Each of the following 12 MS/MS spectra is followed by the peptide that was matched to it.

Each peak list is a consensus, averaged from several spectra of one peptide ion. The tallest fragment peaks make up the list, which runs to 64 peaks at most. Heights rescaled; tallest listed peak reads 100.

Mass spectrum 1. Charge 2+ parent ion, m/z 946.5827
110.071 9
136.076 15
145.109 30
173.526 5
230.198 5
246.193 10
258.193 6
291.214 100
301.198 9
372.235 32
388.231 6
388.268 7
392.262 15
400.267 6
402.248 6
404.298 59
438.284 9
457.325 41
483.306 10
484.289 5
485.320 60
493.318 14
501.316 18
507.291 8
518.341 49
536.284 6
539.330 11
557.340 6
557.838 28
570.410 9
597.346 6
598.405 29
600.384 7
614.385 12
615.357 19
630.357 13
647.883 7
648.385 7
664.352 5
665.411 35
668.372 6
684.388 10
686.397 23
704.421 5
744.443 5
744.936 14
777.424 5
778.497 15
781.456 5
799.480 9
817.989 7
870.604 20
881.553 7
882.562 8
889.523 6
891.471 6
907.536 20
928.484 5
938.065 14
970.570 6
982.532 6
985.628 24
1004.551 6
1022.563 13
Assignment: (itraq4)-LNLLK(itraq4)DELFNLK(itraq4) [confident, 99%]
Fragment assignments:
ion	m/z
y1	291.214
y2	404.298
y3	518.341
y4	665.411
y5	778.497
y6	907.536
y7	1022.563
y8++	647.883
y9++	704.421
y11++	817.989
b1	258.193
b2	372.235
b3	485.320
b4	598.405
b5	870.604
b6	985.628
b6++	493.318
b7++	557.838
b8++	614.385
b10++	744.936
y3-NH3	501.316
y4-NH3	648.385
y6-H2O	889.523
y7-H2O	1004.551
a1	230.198
a3	457.325
a4	570.410
precursor-NH3++	938.065
internal K(itraq4)D	388.231
internal LK(itraq4)DE	630.357
cleaved tag	145.109

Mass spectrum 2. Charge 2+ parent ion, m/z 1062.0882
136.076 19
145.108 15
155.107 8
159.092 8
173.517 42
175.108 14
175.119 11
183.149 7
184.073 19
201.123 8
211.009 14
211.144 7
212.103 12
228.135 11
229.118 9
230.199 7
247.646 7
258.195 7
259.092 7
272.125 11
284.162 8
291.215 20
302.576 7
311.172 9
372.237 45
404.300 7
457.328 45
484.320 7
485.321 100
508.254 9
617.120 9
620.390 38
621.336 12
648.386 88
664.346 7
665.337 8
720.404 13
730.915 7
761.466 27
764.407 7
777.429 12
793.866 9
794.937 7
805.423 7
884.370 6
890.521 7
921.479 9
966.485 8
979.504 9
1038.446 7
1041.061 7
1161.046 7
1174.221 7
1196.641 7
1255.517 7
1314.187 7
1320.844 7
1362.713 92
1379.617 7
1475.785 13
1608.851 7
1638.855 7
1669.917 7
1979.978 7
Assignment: (itraq4)-LNLYIPMTLLEENLFR [fairly confident, 90%]
Fragment assignments:
ion	m/z
y1	175.119
y11	1362.713
y12	1475.785
y13	1638.855
b1	258.195
b2	372.237
b3	485.321
b4	648.386
b5	761.466
a1	230.199
a3	457.328
a4	620.390
internal IP-CO	183.149
internal IP	211.144
internal NL	228.135
internal EE	259.092
imm. Y	136.076
cleaved tag	145.108

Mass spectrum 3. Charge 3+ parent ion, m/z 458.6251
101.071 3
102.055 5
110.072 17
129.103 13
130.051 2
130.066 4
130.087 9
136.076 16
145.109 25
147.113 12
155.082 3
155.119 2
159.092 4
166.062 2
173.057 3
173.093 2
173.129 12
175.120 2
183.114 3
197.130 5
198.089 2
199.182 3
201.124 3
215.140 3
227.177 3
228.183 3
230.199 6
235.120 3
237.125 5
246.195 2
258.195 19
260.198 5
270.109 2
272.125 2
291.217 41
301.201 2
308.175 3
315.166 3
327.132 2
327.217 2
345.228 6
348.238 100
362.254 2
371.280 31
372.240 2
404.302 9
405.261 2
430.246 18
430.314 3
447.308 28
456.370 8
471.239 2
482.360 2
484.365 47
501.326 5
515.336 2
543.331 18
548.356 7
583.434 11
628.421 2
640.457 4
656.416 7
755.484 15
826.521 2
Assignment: (itraq4)-IILVGDATVGK(itraq4) [confident, 99%]
Fragment assignments:
ion	m/z
y1	291.217
y2	348.238
y3	447.308
y4	548.356
b1	258.195
b2	371.280
b3	484.365
b4	583.434
b5	640.457
b6	755.484
b7	826.521
a1	230.199
a3	456.370
internal AT-H2O	155.082
internal GD	173.057
internal AT	173.093
internal TV-CO	173.129
internal TV-H2O	183.114
internal IL-CO	199.182
internal TV	201.124
internal IL	227.177
internal VGD	272.125
cleaved tag	145.109

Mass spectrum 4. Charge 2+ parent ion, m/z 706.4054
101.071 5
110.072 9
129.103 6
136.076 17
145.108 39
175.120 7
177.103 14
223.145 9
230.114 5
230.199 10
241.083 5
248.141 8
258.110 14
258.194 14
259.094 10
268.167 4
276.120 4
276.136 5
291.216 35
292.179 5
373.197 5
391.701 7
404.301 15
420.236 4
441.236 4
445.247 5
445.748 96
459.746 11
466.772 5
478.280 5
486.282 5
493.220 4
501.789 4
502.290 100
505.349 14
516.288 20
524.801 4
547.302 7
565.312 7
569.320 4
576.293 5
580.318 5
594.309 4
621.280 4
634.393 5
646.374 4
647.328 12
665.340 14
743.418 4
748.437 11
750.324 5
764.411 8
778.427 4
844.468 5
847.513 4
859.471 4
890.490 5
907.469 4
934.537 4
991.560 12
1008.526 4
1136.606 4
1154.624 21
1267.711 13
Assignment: (itraq4)-IYGSVNETLK(itraq4) [confident, 99%]
Fragment assignments:
ion	m/z
y1	291.216
y2	404.301
y3	505.349
y4	634.393
y5	748.437
y7	934.537
y8	991.560
y9	1154.624
b1	258.194
b3	478.280
b4	565.312
b6	778.427
b7	907.469
b8	1008.526
y9-H2O	1136.606
b4-H2O	547.302
b5-H2O	646.374
a1	230.199
imm. Y	136.076
cleaved tag	145.108

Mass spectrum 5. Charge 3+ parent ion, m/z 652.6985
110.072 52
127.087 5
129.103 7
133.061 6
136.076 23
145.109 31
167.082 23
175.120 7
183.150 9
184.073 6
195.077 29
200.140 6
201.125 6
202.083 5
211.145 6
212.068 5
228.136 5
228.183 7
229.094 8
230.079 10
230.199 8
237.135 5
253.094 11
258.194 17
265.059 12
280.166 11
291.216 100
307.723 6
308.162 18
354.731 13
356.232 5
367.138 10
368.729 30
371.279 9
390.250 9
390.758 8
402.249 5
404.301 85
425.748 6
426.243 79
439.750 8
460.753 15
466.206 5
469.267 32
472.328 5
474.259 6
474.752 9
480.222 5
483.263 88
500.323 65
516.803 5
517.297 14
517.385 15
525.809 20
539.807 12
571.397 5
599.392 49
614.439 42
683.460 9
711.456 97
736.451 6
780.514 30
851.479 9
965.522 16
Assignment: (itraq4)-IIEVHDNIPS(ph)PIIK(itraq4) [confident, 99%]
Fragment assignments:
ion	m/z
y1	291.216
y2	404.301
y3	517.385
y4	614.439
y4++	307.723
y6++	439.750
b1	258.194
b2	371.279
b3	500.323
b4	599.392
b5	736.451
b5++	368.729
b6	851.479
b6++	426.243
b7	965.522
b7++	483.263
b8++	539.807
y5-H3PO4	683.460
y6-H3PO4	780.514
y6-H3PO4++	390.758
b7-H2O++	474.259
b7-NH3++	474.752
a1	230.199
a3	472.328
a4	571.397
internal IP-CO	183.150
internal NI-CO	200.140
internal DN-CO	202.083
internal IP	211.145
internal NI	228.136
internal DN	230.079
internal VH	237.135
internal HD	253.094
internal PS(ph)	265.059
internal HDN	367.138
internal VHDN	466.206
internal HDNI	480.222
imm. H	110.072
cleaved tag	145.109

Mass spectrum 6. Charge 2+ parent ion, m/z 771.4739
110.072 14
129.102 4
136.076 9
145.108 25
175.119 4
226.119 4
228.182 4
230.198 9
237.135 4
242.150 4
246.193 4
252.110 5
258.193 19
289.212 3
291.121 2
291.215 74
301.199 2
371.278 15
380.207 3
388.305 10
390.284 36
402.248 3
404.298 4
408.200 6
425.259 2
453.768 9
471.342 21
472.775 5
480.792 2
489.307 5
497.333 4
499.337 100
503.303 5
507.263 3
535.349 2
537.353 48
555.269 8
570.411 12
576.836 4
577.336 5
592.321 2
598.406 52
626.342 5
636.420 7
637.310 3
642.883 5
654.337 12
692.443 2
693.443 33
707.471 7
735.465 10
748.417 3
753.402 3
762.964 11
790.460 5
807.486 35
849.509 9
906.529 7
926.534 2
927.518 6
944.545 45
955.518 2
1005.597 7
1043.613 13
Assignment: (itraq4)-LLQVHNGVFVK(itraq4) [confident, 99%]
Fragment assignments:
ion	m/z
y1	291.215
y2	390.284
y3	537.353
y4	636.420
y5	693.443
y6	807.486
y7	944.545
y7++	472.775
y8	1043.613
y10++	642.883
b1	258.193
b2	371.278
b3	499.337
b4	598.406
b5	735.465
b6	849.509
b6++	425.259
b7	906.529
b7++	453.768
b8	1005.597
b8++	503.303
b9++	576.836
y6-NH3	790.460
y7-NH3	927.518
a1	230.198
a3	471.342
a4	570.411
a5	707.471
precursor-NH3++	762.964
internal VH	237.135
internal LQ	242.150
internal HN	252.110
internal VHNG	408.200
imm. H	110.072
cleaved tag	145.108

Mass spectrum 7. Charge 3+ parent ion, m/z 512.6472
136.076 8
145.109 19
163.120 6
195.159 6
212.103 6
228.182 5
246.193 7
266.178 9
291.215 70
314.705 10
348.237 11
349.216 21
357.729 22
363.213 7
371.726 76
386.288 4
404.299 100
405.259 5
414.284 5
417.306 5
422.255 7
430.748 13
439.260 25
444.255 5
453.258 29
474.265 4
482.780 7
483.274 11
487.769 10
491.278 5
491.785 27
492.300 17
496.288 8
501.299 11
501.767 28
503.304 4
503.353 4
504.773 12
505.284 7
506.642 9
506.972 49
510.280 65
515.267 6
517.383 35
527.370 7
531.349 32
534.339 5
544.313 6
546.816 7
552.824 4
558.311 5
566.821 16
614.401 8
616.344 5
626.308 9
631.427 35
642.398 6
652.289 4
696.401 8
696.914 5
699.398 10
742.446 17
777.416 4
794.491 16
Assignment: (itraq4)-K(itraq4)NPNYNILK(itraq4) [confident, 99%]
Fragment assignments:
ion	m/z
y1	291.215
y2	404.299
y3	517.383
y4	631.427
y5	794.491
b1	417.306
b2	531.349
b2++	266.178
b3++	314.705
b4	742.446
b4++	371.726
b5++	453.258
b6++	510.280
b7++	566.821
y2-H2O	386.288
y4-NH3	614.401
b4-NH3++	363.213
b5-H2O++	444.255
b6-NH3++	501.767
b7-NH3++	558.311
a2	503.353
precursor-H2O+++	506.642
precursor-NH3+++	506.972
internal NP	212.103
imm. Y	136.076
cleaved tag	145.109

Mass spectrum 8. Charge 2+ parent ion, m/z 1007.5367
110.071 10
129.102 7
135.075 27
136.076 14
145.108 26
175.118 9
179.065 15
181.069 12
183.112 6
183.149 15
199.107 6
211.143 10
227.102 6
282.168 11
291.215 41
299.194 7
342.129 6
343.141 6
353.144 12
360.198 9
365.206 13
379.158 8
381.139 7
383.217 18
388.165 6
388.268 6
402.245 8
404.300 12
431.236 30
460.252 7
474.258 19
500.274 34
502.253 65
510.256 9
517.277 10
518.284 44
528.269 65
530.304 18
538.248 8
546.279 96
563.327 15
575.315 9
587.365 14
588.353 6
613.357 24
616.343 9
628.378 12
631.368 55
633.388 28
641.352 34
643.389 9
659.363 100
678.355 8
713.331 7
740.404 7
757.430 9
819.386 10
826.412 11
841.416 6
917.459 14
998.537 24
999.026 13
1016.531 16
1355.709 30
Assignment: (itraq4)-HTYLPLEVC(cam)NIVAGQR [confident, 99%]
Fragment assignments:
ion	m/z
y1	175.118
y3	360.198
y4	431.236
y5	530.304
y6	643.389
y7	757.430
y8	917.459
y9	1016.531
y12	1355.709
y12++	678.355
b1	282.168
b2	383.217
b3	546.279
b4	659.363
b7	998.537
y7-NH3	740.404
b2-H2O	365.206
b3-H2O	528.269
b4-H2O	641.352
a3	518.284
a4	631.368
precursor-NH3++	999.026
internal LP-CO	183.149
internal LP	211.143
internal C(cam)NI	388.165
internal PLEVC(cam)N	713.331
imm. H	110.071
imm. Y	136.076
cleaved tag	145.108

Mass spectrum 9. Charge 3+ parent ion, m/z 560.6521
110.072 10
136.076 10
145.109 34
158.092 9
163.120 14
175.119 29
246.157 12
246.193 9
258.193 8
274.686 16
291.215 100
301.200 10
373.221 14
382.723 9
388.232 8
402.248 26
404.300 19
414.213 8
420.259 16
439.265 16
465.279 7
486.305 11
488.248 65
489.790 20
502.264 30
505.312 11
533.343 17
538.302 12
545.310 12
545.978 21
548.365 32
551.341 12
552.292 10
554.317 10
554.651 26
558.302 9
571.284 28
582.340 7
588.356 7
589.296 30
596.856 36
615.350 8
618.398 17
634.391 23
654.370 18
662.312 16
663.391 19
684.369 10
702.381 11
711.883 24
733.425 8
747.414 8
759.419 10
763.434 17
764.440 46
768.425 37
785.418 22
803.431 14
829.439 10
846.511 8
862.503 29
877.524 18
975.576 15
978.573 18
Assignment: (itraq4)-IDDTITITDTK(itraq4)R [confident, 99%]
Fragment assignments:
ion	m/z
y1	175.119
y3	548.365
y3++	274.686
y4	663.391
y5	764.440
y5++	382.723
y6	877.524
y6++	439.265
y7	978.573
y7++	489.790
y9++	596.856
y10++	654.370
y11++	711.883
b1	258.193
b2	373.221
b3	488.248
b4	589.296
b5	702.381
b6	803.431
y1-NH3	158.092
y5-NH3	747.414
b4-H2O	571.284
b5-H2O	684.369
b6-H2O	785.418
precursor-H2O+++	554.651
cleaved tag	145.109

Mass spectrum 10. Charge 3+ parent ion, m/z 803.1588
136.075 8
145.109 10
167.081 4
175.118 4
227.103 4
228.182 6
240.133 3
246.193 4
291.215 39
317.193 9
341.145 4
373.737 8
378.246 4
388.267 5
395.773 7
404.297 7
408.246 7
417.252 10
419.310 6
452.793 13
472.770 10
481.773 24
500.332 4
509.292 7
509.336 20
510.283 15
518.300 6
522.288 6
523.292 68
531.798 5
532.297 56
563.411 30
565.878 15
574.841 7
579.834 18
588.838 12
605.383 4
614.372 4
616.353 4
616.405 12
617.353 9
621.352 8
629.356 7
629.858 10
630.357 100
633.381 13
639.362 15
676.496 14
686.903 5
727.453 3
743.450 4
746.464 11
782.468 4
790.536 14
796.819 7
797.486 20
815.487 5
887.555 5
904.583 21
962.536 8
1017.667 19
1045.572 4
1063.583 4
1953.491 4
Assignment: (itraq4)-K(itraq4)SELSETLTILNNLK(itraq4)K(itraq4) [confident, 99%]
Fragment assignments:
ion	m/z
y1	291.215
y2	563.411
y3	676.496
y4	790.536
y4++	395.773
y5	904.583
y5++	452.793
y6	1017.667
y6++	509.336
y7++	565.878
y8++	616.405
b3	633.381
b3++	317.193
b4	746.464
b4++	373.737
b5++	417.252
b6	962.536
b6++	481.773
b7	1063.583
b7++	532.297
b8++	588.838
b9++	639.362
y5-NH3	887.555
b3-NH3	616.353
b5-H2O	815.487
b5-H2O++	408.246
b6-H2O++	472.770
b7-H2O	1045.572
b7-H2O++	523.292
b8-H2O++	579.834
b9-H2O++	630.357
b10-H2O++	686.903
a3	605.383
precursor-NH3+++	797.486
internal NLK(itraq4)	500.332
internal NNLK(itraq4)	614.372
cleaved tag	145.109

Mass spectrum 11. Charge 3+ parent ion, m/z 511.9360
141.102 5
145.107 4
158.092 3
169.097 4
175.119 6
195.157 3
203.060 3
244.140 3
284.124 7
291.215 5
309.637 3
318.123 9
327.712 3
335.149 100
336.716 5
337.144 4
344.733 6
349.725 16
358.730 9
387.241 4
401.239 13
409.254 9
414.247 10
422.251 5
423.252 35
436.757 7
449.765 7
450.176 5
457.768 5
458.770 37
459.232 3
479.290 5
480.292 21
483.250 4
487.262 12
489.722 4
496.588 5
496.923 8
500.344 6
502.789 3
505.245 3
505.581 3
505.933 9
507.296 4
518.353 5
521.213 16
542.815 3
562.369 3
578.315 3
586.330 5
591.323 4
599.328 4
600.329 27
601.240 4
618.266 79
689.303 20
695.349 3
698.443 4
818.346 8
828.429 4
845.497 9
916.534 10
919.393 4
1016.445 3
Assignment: (itraq4)-K(itraq4)TPTEAPADC(cam)R [confident, 99%]
Fragment assignments:
ion	m/z
y1	175.119
y2	335.149
y3	450.176
y4	521.213
y5	618.266
y5++	309.637
y6	689.303
y7	818.346
y8	919.393
y9	1016.445
b2	518.353
b4++	358.730
b5	845.497
b5++	423.252
b6	916.534
b6++	458.770
b7++	507.296
b8++	542.815
b9++	600.329
y1-NH3	158.092
y2-NH3	318.123
y5-NH3	601.240
b2-H2O	500.344
b4-H2O	698.443
b4-H2O++	349.725
b5-H2O++	414.247
b6-H2O++	449.765
b9-H2O++	591.323
precursor-H2O+++	505.933
internal AP-CO	141.102
internal AP	169.097
internal PAD	284.124
cleaved tag	145.107

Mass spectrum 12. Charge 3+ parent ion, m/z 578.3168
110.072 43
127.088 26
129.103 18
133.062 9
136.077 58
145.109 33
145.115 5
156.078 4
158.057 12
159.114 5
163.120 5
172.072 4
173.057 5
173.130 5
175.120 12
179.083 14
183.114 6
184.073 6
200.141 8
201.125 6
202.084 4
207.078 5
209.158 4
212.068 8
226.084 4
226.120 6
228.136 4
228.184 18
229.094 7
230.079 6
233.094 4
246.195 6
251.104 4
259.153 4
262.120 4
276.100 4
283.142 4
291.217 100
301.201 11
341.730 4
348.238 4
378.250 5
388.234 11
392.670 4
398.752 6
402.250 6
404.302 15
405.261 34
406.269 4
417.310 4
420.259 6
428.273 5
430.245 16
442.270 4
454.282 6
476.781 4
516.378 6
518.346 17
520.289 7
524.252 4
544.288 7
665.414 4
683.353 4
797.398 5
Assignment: (itraq4)-K(itraq4)VPS(ph)NSSFNIK(itraq4) [fairly confident, 95%]
Fragment assignments:
ion	m/z
y1	291.217
y2	404.302
y3	518.346
y4	665.414
b1	417.310
b1++	209.158
b2	516.378
b4-H3PO4++	341.730
b5-H3PO4++	398.752
b6-H3PO4++	442.270
cleaved tag	145.109

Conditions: The specimen is from Plasmodium falciparum. Fragment ions were generated by HCD.